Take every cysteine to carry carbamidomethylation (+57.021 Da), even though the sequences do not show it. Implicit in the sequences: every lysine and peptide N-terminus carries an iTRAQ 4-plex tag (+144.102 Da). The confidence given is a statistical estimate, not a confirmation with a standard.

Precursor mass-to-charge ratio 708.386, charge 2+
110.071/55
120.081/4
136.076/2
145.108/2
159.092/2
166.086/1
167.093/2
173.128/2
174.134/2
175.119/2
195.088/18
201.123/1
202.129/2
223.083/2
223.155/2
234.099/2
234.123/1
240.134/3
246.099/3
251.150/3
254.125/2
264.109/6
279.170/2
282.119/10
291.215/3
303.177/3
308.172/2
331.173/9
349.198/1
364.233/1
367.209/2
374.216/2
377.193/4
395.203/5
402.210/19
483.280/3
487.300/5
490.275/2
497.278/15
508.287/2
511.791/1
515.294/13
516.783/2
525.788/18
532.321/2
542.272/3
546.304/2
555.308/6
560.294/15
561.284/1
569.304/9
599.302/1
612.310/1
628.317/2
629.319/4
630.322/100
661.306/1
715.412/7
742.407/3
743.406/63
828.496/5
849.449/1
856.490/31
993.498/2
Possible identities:
#1 GEALDLLHGSLF (prob. 0.99)
Mods: only the fixed ones
Theoretical neutral mass: 1414.7578 Da
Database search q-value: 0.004
Protein's organism: Mus musculus
Measured neutral mass: 1414.757 Da
Fragment ions:
* 110.07 = imm(H)
* 120.08 = imm(F)
* 145.11 = tag ion
* 166.09 = y_1
* 167.09 = int. HG-CO
* 173.13 = int. SL-CO
* 174.13 = a_1
* 195.09 = int. HG
* 201.12 = int. SL
* 202.13 = b_1
* 223.16 = int. LH-CO
* 251.15 = int. LH
* 264.11 = int. HGS-H2O
* 279.17 = y_2
* 282.12 = int. HGS
* 303.18 = a_2
* 308.17 = int. LHG
* 331.17 = b_2
* 364.23 = int. LLH
* 374.22 = a_3
* 395.20 = int. LHGS
* 402.21 = b_3
* 487.30 = a_4
* 497.28 = b_8²⁺
* 515.29 = b_4
* 516.78 = b_9-H2O²⁺
* 525.79 = b_9²⁺
* 542.27 = y_5-H2O
* 560.29 = b_10-H2O²⁺
* 569.30 = b_10²⁺
* 612.31 = b_5-H2O
* 630.32 = b_5
* 715.41 = a_6
* 743.41 = b_6
* 828.50 = a_7
* 856.49 = b_7

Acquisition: Sample: Mus musculus. Sample details: material: sperm; itraq mix: Cmtm4 knockout and wild type. Digestion enzyme: trypsin. Acquired on Q Exactive.